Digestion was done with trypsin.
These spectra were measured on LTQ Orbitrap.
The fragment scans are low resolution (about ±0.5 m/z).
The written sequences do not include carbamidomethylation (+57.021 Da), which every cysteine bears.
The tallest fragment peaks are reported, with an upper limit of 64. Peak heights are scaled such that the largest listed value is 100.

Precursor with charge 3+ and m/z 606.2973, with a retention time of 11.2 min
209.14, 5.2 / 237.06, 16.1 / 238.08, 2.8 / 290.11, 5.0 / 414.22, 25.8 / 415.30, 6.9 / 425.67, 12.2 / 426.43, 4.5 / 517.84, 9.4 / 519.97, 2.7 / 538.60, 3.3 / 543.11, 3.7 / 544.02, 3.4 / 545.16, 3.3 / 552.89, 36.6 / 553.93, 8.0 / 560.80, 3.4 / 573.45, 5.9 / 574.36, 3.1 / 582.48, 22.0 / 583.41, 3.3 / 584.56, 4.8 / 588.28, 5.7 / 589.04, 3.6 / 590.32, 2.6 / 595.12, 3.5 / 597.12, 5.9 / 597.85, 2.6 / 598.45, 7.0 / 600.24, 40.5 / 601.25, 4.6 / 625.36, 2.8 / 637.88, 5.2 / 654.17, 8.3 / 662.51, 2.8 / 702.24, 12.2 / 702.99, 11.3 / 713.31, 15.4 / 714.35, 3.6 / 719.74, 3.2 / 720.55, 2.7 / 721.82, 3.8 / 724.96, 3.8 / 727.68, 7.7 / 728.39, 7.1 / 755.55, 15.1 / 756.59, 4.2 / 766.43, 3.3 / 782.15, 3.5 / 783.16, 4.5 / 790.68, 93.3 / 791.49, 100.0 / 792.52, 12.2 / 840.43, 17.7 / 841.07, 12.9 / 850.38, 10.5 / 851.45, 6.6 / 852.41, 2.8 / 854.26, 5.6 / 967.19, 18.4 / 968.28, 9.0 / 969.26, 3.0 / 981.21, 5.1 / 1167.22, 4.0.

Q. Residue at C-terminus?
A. R = arginine.

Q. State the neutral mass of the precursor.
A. The expression (m/z − 1.00728) × 3 evaluates to 1815.870 Da.

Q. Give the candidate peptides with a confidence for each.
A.
1) HVAACDEAIHIGEPAAR 99%

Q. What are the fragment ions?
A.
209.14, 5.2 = a2 / 237.06, 16.1 = b2 / 238.08, 2.8 = ? / 290.11, 5.0 = b3-H2O / 414.22, 25.8 = y4 / 415.30, 6.9 = y4 isotope / 425.67, 12.2 = y8++ / 426.43, 4.5 = ? / 517.84, 9.4 = y10++ / 519.97, 2.7 = ? / 538.60, 3.3 = ? / 543.11, 3.7 = ? / 544.02, 3.4 = ? / 545.16, 3.3 = ? / 552.89, 36.6 = b10++ / 553.93, 8.0 = ? / 560.80, 3.4 = ? / 573.45, 5.9 = ? / 574.36, 3.1 = ? / 582.48, 22.0 = y11++ / 583.41, 3.3 = ? / 584.56, 4.8 = ? / 588.28, 5.7 = ? / 589.04, 3.6 = ? / 590.32, 2.6 = ? / 595.12, 3.5 = ? / 597.12, 5.9 = ? / 597.85, 2.6 = ? / 598.45, 7.0 = ? / 600.24, 40.5 = y6 / 601.25, 4.6 = y6 isotope / 625.36, 2.8 = ? / 637.88, 5.2 = b12++ / 654.17, 8.3 = b6 / 662.51, 2.8 = ? / 702.24, 12.2 = b13++ / 702.99, 11.3 = ? / 713.31, 15.4 = y7 / 714.35, 3.6 = y7 isotope / 719.74, 3.2 = y13++ / 720.55, 2.7 = ? / 721.82, 3.8 = ? / 724.96, 3.8 = ? / 727.68, 7.7 = ? / 728.39, 7.1 = ? / 755.55, 15.1 = y14++ / 756.59, 4.2 = ? / 766.43, 3.3 = ? / 782.15, 3.5 = ? / 783.16, 4.5 = b7 / 790.68, 93.3 = y15++ / 791.49, 100.0 = ? / 792.52, 12.2 = ? / 840.43, 17.7 = y16++ / 841.07, 12.9 = ? / 850.38, 10.5 = y8 / 851.45, 6.6 = y8 isotope / 852.41, 2.8 = ? / 854.26, 5.6 = b8 / 967.19, 18.4 = ? / 968.28, 9.0 = ? / 969.26, 3.0 = ? / 981.21, 5.1 = ? / 1167.22, 4.0 = ?.